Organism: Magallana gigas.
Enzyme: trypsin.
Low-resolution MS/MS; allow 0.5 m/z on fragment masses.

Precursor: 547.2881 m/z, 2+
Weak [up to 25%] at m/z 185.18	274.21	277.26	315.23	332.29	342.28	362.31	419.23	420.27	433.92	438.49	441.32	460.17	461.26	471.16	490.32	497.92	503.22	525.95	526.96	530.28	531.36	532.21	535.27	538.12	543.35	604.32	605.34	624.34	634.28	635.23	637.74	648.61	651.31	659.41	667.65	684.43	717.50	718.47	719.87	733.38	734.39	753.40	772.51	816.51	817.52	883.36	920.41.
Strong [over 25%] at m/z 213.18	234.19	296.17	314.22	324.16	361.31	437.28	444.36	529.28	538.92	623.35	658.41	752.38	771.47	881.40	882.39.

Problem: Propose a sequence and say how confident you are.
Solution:
1. VLEEYVWR (prob. 0.99)

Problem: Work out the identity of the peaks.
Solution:
881.40 y6
882.39 y6 13C
314.22 a3
324.16 b3-H2O
361.31 y2
752.38 y5
623.35 y4
213.18 b2
460.17 y3
185.18 a2
733.38 b6
471.16 b4
753.40 y5 13C
624.34 y4 13C
497.92 y7 2+
634.28 b5
342.28 b3
441.32 y6 2+
461.26 y3 13C
362.31 y2 13C

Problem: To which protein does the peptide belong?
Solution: Vitellogenin (A0A8W8LNZ3), residues 2122 to 2129; it is shared, with other genes numbering 1.